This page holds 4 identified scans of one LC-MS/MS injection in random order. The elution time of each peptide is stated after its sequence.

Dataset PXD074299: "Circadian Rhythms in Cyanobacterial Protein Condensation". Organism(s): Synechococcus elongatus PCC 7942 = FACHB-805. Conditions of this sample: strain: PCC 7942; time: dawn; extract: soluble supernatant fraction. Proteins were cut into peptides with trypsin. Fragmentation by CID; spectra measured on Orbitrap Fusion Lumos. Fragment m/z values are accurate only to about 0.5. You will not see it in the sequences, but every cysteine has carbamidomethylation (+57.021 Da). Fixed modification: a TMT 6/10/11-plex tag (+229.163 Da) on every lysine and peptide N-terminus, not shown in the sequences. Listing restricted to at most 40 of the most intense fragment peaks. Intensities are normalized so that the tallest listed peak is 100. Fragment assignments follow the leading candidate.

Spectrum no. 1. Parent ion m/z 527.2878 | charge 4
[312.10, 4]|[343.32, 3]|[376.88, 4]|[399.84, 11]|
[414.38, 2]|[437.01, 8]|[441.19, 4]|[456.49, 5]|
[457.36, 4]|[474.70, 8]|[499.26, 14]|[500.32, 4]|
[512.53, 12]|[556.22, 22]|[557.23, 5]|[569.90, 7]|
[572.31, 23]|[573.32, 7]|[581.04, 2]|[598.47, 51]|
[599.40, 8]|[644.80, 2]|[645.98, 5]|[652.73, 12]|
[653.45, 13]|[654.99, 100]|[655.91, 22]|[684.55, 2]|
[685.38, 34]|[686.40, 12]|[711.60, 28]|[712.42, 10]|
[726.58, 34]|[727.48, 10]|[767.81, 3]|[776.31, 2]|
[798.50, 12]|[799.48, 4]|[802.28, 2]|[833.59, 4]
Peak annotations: y2+ (312.10), y3+ (441.19), y12+++ (474.70), y13+++ (512.53), y4+ (556.22), y4+ M+1 (557.23), y9++ (569.90), b4+ (572.31), b4+ M+1 (573.32), y10++ (598.47), b11++ (652.73), y11++ (654.99), b5+ (685.38), b5+ M+1 (686.40), y12++ (711.60), b12++ (726.58), b6+ (798.50), b6+ M+1 (799.48), y6+ (802.28), b14++ (833.59)
Candidate peptides:
* AGVDLILGHAQFVDEHR (0.99)
Elution time: 75.6 minutes

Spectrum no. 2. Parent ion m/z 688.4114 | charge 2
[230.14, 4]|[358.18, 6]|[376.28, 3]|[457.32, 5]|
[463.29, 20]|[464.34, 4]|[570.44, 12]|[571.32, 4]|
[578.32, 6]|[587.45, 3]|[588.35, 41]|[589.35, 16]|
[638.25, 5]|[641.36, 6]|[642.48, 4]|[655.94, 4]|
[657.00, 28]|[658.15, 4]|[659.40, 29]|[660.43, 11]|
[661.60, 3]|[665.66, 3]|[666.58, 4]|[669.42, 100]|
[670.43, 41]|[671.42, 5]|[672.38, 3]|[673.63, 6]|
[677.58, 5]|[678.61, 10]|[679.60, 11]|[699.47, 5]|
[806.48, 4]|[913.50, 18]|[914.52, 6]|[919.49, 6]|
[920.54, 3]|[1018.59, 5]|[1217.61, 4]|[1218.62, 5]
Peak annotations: b1+ (358.18), y1+ (376.28), b2+ (457.32), y2+ (463.29), y2+ M+1 (464.34), b3+ (570.44), b3+ M+1 (571.32), y3+ (578.32), y4-H2O+ (659.40), y4-H2O+ M+1 (660.43), precursor-H2O++ (679.60), b4+ (699.47), y5+ (806.48), b6+ (913.50), b6+ M+1 (914.52), y6+ (919.49), y6+ M+1 (920.54), y7+ (1018.59)
Candidate peptides:
* QVLEVDSK (0.99)
Elution time: 64.1 minutes

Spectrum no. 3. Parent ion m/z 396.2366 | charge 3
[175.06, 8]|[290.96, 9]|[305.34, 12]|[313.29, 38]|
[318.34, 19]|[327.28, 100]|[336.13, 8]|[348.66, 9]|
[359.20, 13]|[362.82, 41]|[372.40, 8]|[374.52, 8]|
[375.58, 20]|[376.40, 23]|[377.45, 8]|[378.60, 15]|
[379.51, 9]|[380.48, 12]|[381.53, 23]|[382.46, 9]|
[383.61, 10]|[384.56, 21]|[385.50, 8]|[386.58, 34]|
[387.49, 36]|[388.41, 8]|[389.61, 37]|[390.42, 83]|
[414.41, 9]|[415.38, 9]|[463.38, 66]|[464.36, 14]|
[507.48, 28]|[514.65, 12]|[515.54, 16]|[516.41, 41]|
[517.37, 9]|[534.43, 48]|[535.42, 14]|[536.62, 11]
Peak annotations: b4++ (327.28), b5++ (362.82), y1+ (376.40), y1+ M+1 (377.45), y5++ (386.58), precursor-H2O+++ (390.42), y2+ (463.38), y2+ M+1 (464.36), b3+ (516.41), b3+ M+1 (517.37), y3+ (534.43), y3+ M+1 (535.42)
Candidate peptides:
* QGTHASK (0.99)
Elution time: 48.6 minutes

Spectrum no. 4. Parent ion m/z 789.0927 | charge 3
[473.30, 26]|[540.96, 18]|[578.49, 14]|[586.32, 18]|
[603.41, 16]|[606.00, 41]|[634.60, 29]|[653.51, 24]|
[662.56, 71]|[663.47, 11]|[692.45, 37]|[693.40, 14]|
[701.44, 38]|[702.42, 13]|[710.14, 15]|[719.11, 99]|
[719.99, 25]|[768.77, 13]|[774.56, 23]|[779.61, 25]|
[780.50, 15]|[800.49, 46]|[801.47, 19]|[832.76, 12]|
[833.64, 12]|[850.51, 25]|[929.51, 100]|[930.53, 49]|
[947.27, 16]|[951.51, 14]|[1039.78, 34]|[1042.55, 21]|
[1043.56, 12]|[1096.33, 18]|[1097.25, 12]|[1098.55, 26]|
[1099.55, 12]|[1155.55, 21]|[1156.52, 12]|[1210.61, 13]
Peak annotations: y4+ (473.30), b9++ (578.49), y5+ (586.32), y11++ (606.00), y12++ (634.60), b11-H2O++ (653.51), b11++ (662.56), b4+ (692.45), b4+ M+1 (693.40), y6+ (701.44), y6+ M+1 (702.42), b12-H2O++ (710.14), b12++ (719.11), b13-H2O++ (774.56), b5+ (779.61), b5+ M+1 (780.50), y7+ (800.49), y7+ M+1 (801.47), b6+ (850.51), y8+ (929.51), y8+ M+1 (930.53), b16++ (947.27), b7+ (951.51), b18++ (1039.78), y9+ (1042.55), y9+ M+1 (1043.56), b19++ (1096.33), b8+ (1098.55), b8+ M+1 (1099.55), b9+ (1155.55), b9+ M+1 (1156.52), y11+ (1210.61)
Candidate peptides:
* SVYISATM(ox)GPAIEVDINALR (0.99)
Elution time: 83.4 minutes